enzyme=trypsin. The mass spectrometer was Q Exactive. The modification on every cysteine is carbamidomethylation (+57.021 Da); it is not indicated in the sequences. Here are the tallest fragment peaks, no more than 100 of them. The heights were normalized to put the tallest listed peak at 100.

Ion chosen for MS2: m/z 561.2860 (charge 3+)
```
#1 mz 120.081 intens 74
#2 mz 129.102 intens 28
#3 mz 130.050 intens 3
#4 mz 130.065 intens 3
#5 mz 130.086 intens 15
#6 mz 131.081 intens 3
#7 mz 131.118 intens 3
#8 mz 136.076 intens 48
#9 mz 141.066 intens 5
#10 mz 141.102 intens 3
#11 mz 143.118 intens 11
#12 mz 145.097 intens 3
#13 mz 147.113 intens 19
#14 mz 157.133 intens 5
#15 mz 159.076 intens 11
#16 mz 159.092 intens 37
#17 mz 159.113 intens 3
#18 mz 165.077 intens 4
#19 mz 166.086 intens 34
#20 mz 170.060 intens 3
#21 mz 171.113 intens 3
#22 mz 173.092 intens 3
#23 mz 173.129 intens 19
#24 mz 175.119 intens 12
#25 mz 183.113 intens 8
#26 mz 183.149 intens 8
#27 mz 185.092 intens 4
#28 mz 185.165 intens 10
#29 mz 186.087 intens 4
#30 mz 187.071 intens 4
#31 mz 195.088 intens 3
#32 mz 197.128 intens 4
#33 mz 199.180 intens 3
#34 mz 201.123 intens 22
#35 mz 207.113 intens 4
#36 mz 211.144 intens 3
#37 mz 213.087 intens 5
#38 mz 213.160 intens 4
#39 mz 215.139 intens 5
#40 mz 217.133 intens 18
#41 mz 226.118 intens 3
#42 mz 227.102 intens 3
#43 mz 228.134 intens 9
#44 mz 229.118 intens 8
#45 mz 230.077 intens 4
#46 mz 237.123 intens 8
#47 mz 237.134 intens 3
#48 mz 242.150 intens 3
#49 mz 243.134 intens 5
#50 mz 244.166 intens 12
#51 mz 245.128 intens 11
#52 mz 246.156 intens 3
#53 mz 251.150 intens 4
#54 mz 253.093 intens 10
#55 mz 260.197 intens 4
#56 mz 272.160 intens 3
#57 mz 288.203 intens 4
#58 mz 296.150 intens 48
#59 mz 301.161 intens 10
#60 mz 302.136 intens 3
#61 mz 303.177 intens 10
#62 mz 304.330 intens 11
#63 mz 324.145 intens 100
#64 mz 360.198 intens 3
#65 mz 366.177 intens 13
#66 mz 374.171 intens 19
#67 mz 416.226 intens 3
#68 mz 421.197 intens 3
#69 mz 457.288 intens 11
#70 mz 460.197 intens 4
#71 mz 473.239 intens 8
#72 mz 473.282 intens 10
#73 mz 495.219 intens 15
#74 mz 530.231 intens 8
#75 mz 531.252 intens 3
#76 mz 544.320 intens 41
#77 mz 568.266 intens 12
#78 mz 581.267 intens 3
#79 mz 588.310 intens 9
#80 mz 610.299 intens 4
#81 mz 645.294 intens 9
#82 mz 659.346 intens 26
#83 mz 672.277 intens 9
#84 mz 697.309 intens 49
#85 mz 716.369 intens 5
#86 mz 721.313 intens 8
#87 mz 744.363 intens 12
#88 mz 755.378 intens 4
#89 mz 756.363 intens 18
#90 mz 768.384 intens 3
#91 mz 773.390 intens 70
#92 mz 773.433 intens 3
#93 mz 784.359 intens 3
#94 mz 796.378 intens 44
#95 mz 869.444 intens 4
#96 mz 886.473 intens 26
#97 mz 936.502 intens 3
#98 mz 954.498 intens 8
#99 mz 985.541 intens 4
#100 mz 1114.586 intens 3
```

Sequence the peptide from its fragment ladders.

With a charge of 3+, the precursor at m/z 561.2860 amounts to 1680.836 Da as a neutral molecule.

y ions: C-terminus first, starting mass water plus a proton (19.018):
y1 147.113: +128.095 = K
y2 244.166: +97.053 = P
y4 457.288: +213.122 = a gap that fits G + R, or N + V (order open)
y5 544.320: +87.032 = S
y6 659.346: +115.026 = D
y7 773.390: +114.044 = N
y8 886.473: +113.083 = L/I
y9 985.541: +99.068 = V
y10 1114.586: +129.045 = a mass that would fit E
Beyond the last y ion, up to the whole peptide (MH+): 567.26 = an unresolved gap

Here is the b series, read from the N-terminus and starting from a proton (1.007):
b2 324.145: +323.138 = a gap that fits H + W (order open)
b3 421.197: +97.052 = P
b4 568.266: +147.069 = F
b5 697.309: +129.043 = a mass that would fit E
b6 796.378: +99.069 = V

Combined: <gap 323.138>PF<gap 129.043>VLNDS<gap 213.122>PK. These steps give only the mass of each gap. Leu and Ile weigh the same, so both are written L.

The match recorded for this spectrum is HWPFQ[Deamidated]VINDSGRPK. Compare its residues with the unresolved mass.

HW weighs 323.138, for the gap of 323.138.
Q[Deamidated] weighs 129.043, for the gap of 129.043.
GR weighs 213.123, for the gap of 213.122.
The whole peptide comes to 1680.837 Da, against 1680.836 measured.

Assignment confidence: 0.99
Matched peaks:
m/z 120.081: immonium F
m/z 129.102: y1-18
m/z 130.086: y1-17
m/z 147.113: y1
m/z 159.092: immonium W
m/z 185.165: int(VI-28)
m/z 201.123: int(Q[Deamidated]V-28)
m/z 213.160: int(VI)
m/z 217.133: int(PF-28)
m/z 228.134: int(IN)
m/z 229.118: int(Q[Deamidated]V)
m/z 230.077: int(ND)
m/z 244.166: y2
m/z 245.128: int(PF)
m/z 296.150: a2
m/z 301.161: int(SGR)
m/z 324.145: b2
m/z 374.171: int(PFQ[Deamidated])
m/z 421.197: b3
m/z 457.288: y4
m/z 473.239: int(PFQ[Deamidated]V)
m/z 544.320: y5
m/z 568.266: b4
m/z 659.346: y6
m/z 697.309: b5
m/z 755.378: y7-18
m/z 756.363: y7-17
m/z 768.384: a6
m/z 773.390: y7
m/z 796.378: b6
m/z 869.444: y8-17
m/z 886.473: y8
m/z 985.541: y9
m/z 1114.586: y10